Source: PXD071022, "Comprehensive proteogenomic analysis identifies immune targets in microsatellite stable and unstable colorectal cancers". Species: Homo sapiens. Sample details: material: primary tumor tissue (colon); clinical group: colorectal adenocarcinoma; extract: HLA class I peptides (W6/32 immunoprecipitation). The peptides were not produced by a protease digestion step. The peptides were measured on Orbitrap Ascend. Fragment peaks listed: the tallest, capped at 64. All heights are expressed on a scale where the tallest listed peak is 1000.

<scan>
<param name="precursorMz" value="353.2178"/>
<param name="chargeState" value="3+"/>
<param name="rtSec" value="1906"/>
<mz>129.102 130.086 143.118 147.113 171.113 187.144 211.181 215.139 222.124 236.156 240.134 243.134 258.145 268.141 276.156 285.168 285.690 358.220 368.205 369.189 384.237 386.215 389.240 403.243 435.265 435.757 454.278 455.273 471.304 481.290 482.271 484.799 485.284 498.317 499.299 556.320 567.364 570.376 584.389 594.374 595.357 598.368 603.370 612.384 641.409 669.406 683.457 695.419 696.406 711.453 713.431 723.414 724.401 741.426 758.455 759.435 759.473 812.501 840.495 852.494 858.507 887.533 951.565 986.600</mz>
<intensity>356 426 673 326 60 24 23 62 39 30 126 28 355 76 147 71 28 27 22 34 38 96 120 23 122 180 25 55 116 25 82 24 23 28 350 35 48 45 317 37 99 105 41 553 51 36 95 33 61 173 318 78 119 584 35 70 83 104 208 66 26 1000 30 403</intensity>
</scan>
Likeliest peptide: AVQRTLLEK (0.99)
Molecular formula: C46H84N14O14
Theoretical neutral mass: 1056.6291 Da
Precursor error: +2.3 ppm
Matched intensity: 57%
Bond coverage: 8 of 8
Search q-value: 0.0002
Organism: Homo sapiens
Neutral mass: 1056.632 Da
Fragment ions:
129.10 y(1)-H2O
130.09 y(1)-NH3
143.12 a(2)
147.11 y(1)
171.11 b(2)
187.14 int(TL-CO)
215.14 int(TL)
243.13 int(LE)
258.15 y(2)-H2O
276.16 y(2)
285.17 int(QR)
368.21 int(QRT-H2O)
384.24 int(VQR)
386.22 int(QRT)
389.24 y(3)
435.27 y(7)-H2O^2
435.76 y(7)-NH3^2
455.27 b(4)
484.80 y(8)-H2O^2
485.28 int(VQRT)
499.30 int(QRTL)
556.32 b(5)
603.37 y(5)
641.41 a(6)
669.41 b(6)
759.47 y(6)
887.53 y(7)
986.60 y(8)